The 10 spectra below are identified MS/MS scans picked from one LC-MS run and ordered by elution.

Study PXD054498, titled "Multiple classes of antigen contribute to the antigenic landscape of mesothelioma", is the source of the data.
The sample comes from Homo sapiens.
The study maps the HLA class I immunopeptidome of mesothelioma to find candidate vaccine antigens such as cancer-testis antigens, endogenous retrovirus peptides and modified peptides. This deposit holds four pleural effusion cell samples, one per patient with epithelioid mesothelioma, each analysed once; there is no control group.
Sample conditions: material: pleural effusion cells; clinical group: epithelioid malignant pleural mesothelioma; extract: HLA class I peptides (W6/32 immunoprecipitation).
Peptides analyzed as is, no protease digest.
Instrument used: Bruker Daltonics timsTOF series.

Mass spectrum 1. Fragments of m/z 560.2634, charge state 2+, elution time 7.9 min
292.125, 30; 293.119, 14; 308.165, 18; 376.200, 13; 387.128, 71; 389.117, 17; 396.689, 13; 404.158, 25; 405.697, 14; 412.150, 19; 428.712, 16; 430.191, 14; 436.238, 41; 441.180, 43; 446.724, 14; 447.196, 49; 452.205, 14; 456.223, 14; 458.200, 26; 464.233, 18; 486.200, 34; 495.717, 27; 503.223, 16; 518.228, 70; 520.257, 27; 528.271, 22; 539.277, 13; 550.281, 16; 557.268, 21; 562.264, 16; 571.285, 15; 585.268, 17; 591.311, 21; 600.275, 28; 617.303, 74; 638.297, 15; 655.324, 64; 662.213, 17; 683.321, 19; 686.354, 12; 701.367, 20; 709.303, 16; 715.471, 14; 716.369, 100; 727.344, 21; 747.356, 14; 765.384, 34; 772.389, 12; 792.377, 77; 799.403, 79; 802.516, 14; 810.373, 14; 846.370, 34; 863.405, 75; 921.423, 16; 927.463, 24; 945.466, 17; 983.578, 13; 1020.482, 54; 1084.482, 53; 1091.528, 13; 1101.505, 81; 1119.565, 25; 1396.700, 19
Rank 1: QQM[+15.9949]VVAHQY
Match confidence: 99%
Runners-up: none
Mass error: -5.0 ppm; Matched intensity: 51%; Source protein: Tensin-3 (TNS3, Q68CZ2); Measured neutral mass: 1118.512 Da
Assigned peaks: {"y_3": 447.196, "y_4": 518.228, "y_5": 617.303, "y_6": 716.369, "y_7": 863.405, "b_3": 404.158, "b_4": 503.223, "b_7++": 405.697, "y_2-H2O": 292.125, "y_5-NH3": 600.275, "y_7-CH4SO": 799.403, "y_7-NH3": 846.370, "y_8-CH4SO": 927.463, "b_3-NH3": 387.128, "b_4-NH3": 486.200, "b_5-NH3": 585.268, "b_6-H2O": 655.324, "b_7-H2O": 792.377, "b_7-H2O++": 396.689, "b_8-NH3": 921.423, "precursor-CH4SO++": 528.271, "VAH internal": 308.165}

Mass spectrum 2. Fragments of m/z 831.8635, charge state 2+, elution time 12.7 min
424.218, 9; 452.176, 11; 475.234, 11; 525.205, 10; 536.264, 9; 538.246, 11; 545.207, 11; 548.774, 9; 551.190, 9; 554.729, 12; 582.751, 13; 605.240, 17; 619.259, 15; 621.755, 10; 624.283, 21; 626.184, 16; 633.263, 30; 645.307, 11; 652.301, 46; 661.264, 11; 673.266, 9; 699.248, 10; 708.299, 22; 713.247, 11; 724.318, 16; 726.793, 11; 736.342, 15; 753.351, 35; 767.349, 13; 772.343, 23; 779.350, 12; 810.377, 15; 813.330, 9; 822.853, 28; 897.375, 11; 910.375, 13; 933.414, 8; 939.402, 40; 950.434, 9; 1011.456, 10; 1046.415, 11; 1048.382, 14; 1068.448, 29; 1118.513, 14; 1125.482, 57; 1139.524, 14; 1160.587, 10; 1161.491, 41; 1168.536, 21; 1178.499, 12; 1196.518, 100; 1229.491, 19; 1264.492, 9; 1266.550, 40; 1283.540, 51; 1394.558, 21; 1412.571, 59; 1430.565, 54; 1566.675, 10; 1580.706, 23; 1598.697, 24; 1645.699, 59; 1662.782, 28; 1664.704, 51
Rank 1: HISQDATGEEGASM[+15.9949]LT
Match confidence: 99%
Runners-up: none
Mass error: -4.7 ppm; Matched intensity: 52%; Source protein: 60S ribosomal export protein NMD3 (NMD3, Q96D46); Measured neutral mass: 1661.712 Da
Assigned peaks: {"y_5": 538.246, "y_7": 724.318, "y_9": 910.375, "y_10": 1011.456, "y_14": 1412.571, "b_6": 652.301, "b_7": 753.351, "b_8": 810.377, "b_9": 939.402, "b_10": 1068.448, "b_11": 1125.482, "b_12": 1196.518, "b_13": 1283.540, "b_14": 1430.565, "b_15++": 772.343, "y_14-H2O": 1394.558, "b_7-NH3": 736.342, "b_11-NH3++": 554.729, "b_12-H2O": 1178.499, "b_13-NH3": 1266.550, "b_13-H2O++": 633.263, "precursor-H2O++": 822.853}

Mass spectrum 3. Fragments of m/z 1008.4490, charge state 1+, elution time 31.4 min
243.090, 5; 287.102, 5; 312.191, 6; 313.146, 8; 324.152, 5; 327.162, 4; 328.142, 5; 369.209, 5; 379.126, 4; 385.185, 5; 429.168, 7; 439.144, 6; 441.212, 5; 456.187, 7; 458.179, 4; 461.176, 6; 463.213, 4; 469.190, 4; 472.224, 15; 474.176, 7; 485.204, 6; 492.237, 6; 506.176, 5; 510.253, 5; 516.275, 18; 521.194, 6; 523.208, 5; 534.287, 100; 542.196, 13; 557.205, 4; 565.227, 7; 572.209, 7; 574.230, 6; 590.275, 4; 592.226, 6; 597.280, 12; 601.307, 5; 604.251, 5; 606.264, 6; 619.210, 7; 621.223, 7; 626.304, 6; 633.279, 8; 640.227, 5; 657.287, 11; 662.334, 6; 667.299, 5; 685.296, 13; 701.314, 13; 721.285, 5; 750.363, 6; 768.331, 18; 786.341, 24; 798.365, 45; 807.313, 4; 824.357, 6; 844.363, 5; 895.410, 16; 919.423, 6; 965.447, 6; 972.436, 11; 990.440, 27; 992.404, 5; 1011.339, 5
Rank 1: EESEPLTGF
Match confidence: 99%
Runners-up: none
Mass error: -3.0 ppm; Matched intensity: 37%; Source protein: Tenascin-X (TNXB, P22105); Measured neutral mass: 1007.442 Da
Assigned peaks: {"y_3": 324.152, "y_5": 534.287, "y_7": 750.363, "b_5": 572.209, "b_6": 685.296, "b_7": 786.341, "y_5-H2O": 516.275, "b_7-H2O": 768.331, "precursor-H2O": 990.440, "PLT internal": 312.191, "PLTG internal": 369.209}

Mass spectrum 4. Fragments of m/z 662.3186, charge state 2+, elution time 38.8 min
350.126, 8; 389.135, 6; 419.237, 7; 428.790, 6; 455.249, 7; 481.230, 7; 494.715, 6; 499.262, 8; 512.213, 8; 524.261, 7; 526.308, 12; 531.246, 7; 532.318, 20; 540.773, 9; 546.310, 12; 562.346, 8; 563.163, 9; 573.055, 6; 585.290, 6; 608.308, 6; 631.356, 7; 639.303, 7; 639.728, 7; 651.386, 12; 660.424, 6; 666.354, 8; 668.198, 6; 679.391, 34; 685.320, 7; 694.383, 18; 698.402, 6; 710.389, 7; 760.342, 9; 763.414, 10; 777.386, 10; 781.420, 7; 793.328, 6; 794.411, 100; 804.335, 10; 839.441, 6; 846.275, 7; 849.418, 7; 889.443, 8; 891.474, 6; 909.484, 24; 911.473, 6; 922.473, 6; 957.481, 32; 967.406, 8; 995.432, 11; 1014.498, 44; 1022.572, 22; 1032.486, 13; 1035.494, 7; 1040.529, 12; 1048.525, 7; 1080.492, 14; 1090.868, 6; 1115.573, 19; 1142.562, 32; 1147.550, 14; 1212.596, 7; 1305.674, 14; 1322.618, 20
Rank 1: RVYIFDYGQY
Match confidence: 99%
Runners-up: none
Mass error: -5.2 ppm; Matched intensity: 39%; Source protein: Membrane-bound glycerophospholipid O-acyltransferase 2 (MBOAT2, Q6ZWT7); Measured neutral mass: 1322.623 Da
Assigned peaks: {"b_3": 419.237, "b_4": 532.318, "b_5": 679.391, "b_6": 794.411, "b_7": 957.481, "b_8": 1014.498, "b_9": 1142.562, "y_3-NH3": 350.126, "y_4-H2O": 512.213, "b_6-NH3": 777.386, "a_5": 651.386}

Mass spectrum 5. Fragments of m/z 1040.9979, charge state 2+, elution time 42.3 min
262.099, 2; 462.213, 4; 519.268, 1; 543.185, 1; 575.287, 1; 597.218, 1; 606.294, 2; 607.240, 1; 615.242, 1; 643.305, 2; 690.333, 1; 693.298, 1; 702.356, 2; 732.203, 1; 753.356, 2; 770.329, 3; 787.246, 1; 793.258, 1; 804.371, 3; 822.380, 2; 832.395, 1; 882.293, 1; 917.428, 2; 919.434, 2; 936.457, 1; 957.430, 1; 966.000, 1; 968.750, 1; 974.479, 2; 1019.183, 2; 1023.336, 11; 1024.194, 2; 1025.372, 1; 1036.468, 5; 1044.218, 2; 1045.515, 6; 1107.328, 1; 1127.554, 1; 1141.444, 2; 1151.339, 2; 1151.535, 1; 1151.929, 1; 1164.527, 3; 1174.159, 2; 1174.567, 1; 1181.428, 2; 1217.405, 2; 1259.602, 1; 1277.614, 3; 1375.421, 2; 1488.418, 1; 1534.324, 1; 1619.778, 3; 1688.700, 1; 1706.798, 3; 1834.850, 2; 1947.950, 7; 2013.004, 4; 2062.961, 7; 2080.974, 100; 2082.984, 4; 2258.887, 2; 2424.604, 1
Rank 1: FGKWSTDDVQINDISLQD
Match confidence: 99%
Runners-up: none
Mass error: +3.0 ppm; Matched intensity: 64%; Source protein: Small ribosomal subunit protein uS7 (RPS5, P46782); Measured neutral mass: 2079.981 Da
Assigned peaks: {"y_2": 262.099, "y_4": 462.213, "y_5": 575.287, "y_6": 690.333, "y_7": 804.371, "y_8": 917.428, "y_9": 1045.515, "y_11": 1259.602, "b_4": 519.268, "b_5": 606.294, "b_7": 822.380, "b_9": 1036.468, "b_10": 1164.527, "b_11": 1277.614, "b_14": 1619.778, "b_15": 1706.798, "b_17": 1947.950, "b_17++": 974.479, "y_10-NH3": 1127.554, "precursor": 2080.974}

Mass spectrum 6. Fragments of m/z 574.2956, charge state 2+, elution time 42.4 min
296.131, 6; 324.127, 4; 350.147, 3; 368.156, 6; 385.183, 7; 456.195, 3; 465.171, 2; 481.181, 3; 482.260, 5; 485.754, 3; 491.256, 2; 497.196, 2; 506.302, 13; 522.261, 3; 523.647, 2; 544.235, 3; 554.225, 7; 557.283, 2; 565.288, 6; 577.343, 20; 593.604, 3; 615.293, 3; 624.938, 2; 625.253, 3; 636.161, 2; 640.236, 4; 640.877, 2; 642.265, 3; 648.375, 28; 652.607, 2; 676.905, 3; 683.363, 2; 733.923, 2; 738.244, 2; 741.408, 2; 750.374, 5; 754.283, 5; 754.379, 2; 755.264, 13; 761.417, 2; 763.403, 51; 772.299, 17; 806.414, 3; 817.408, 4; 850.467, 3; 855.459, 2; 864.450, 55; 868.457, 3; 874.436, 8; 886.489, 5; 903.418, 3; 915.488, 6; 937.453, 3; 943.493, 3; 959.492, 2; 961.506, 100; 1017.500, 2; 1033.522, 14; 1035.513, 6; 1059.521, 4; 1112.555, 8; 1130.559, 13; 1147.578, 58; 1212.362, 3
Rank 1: WPTDAAFRAL
Match confidence: 99%
Runners-up: none
Mass error: -4.8 ppm; Matched intensity: 60%; Source protein: Stabilin-1 (STAB1, Q9NY15); Measured neutral mass: 1146.577 Da
Assigned peaks: {"y_4": 506.302, "y_5": 577.343, "y_6": 648.375, "y_7": 763.403, "y_8": 864.450, "y_9": 961.506, "b_3": 385.183, "y_9-H2O": 943.493, "precursor-H2O++": 565.288, "precursor": 1147.578}

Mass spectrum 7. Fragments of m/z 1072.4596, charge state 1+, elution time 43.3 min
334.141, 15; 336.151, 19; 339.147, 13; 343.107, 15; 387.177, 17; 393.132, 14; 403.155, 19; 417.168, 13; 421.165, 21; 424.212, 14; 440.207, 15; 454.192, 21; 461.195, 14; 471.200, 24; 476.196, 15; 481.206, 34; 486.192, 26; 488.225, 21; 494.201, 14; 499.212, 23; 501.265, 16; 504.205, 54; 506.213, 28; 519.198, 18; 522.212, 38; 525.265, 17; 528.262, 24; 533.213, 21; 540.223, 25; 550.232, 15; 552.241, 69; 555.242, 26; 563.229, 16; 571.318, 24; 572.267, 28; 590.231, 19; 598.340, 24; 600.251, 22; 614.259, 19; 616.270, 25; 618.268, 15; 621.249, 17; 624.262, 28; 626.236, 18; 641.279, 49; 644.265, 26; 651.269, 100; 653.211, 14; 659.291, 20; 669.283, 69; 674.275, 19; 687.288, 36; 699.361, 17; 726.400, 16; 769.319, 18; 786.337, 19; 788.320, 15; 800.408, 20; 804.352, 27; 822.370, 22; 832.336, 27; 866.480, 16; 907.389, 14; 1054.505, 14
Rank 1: SYTSTFYGF
Match confidence: 99%
Runners-up: none
Mass error: -2.4 ppm; Matched intensity: 20%; Source protein: Fibrocystin-L (PKHD1L1, Q86WI1); Measured neutral mass: 1071.452 Da
Assigned peaks: {"y_7": 822.370, "b_5": 540.223, "b_6": 687.288, "b_8": 907.389, "y_5-H2O": 616.270, "y_7-H2O": 804.352, "b_4-H2O": 421.165, "b_5-H2O": 522.212, "b_6-H2O": 669.283, "b_7-H2O": 832.336}

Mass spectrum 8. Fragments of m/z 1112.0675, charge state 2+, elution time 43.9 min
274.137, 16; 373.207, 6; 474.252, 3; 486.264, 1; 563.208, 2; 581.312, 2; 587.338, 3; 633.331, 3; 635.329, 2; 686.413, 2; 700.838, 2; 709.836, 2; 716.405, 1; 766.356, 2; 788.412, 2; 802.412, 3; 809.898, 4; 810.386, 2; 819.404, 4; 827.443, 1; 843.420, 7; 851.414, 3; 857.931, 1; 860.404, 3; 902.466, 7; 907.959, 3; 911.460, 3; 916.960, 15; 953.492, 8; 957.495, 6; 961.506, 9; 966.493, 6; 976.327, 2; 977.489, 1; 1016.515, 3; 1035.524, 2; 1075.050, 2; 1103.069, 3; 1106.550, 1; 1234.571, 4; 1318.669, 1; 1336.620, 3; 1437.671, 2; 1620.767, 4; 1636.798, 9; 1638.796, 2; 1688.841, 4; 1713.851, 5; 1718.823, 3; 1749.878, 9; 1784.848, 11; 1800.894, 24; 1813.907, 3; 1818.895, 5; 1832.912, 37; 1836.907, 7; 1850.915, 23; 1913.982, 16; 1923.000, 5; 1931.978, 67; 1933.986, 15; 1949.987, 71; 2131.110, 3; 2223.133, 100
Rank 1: FPKPYPNNFETTTVITVPTG
Match confidence: 90%
Runners-up: none
Mass error: -2.5 ppm; Matched intensity: 67%; Source protein: Complement C1r subcomponent (C1R, P00736); Measured neutral mass: 2222.120 Da
Assigned peaks: {"y_3": 274.137, "y_4": 373.207, "y_5": 474.252, "y_6": 587.338, "y_7": 686.413, "b_5": 633.331, "b_10": 1234.571, "b_14": 1636.798, "b_15": 1749.878, "b_16": 1850.915, "b_17": 1949.987, "b_12-H2O++": 709.836, "b_14-H2O++": 809.898, "b_14-NH3++": 810.386, "b_16-H2O": 1832.912, "b_16-H2O++": 916.960, "b_17-H2O": 1931.978, "b_17-H2O++": 966.493, "precursor-H2O++": 1103.069, "precursor": 2223.133, "PKPY internal": 486.264}

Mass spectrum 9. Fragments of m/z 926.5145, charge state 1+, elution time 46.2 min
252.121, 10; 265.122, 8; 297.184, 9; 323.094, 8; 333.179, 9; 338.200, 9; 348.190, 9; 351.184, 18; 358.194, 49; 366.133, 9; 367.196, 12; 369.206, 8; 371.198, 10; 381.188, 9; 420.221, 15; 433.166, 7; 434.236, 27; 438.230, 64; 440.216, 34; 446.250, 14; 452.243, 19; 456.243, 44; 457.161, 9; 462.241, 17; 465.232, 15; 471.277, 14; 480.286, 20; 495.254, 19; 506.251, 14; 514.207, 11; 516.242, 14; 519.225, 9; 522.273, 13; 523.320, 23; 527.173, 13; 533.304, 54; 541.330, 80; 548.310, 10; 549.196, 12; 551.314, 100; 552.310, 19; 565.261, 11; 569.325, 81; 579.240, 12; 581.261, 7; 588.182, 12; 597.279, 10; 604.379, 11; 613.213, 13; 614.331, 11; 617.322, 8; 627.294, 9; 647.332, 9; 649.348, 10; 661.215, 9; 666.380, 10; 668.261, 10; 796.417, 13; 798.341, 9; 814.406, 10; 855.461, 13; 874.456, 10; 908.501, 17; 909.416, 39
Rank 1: APTVSLPEL
Match confidence: 90%
Runners-up: VEVQLPEL (10%)
More than one sequence is compatible with the scan.
Mass error: -5.2 ppm; Matched intensity: 41%; Source protein: Thiosulfate:glutathione sulfurtransferase (TSTD1, Q8NFU3); Measured neutral mass: 925.507 Da
Assigned peaks, taking the likeliest candidate: {"y_3": 358.194, "y_4": 471.277, "y_8": 855.461, "b_4": 369.206, "b_5": 456.243, "b_6": 569.325, "b_7": 666.380, "b_5-H2O": 438.230, "b_6-H2O": 551.314, "a_6": 541.330, "precursor-H2O": 908.501, "b_6-H2O M+1": 552.310}

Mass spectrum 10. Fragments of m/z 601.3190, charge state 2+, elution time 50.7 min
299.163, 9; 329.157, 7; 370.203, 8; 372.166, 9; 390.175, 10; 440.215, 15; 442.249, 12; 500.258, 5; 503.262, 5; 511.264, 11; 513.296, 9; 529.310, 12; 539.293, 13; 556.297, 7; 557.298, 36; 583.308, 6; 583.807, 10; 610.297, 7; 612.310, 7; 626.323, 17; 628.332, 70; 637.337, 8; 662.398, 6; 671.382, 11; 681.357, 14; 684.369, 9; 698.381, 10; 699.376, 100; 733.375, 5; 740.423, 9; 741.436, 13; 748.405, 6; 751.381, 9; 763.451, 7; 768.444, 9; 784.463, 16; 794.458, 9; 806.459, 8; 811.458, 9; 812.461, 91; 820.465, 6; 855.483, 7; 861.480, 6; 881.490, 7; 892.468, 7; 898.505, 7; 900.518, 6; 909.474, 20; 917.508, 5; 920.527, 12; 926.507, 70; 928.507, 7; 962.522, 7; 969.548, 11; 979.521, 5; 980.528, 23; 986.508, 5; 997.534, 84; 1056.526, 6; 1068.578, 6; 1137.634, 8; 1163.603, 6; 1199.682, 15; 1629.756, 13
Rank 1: KELWAALNAW
Match confidence: 98%
Runners-up: none
Mass error: -4.7 ppm; Matched intensity: 65%; Source protein: Grancalcin (GCA, P28676); Measured neutral mass: 1200.623 Da
Assigned peaks: {"y_3": 390.175, "y_4": 503.262, "b_4": 557.298, "b_5": 628.332, "b_6": 699.376, "b_7": 812.461, "b_8": 926.507, "b_9": 997.534, "y_3-H2O": 372.166, "y_9-NH3": 1056.526, "b_4-H2O": 539.293, "b_6-H2O": 681.357, "b_7-H2O": 794.458, "b_8-NH3": 909.474, "b_9-H2O": 979.521, "b_9-NH3": 980.528, "a_4": 529.310, "a_6": 671.382, "a_7": 784.463, "a_8": 898.505, "a_9": 969.548, "WAA internal": 329.157, "AALN internal": 370.203}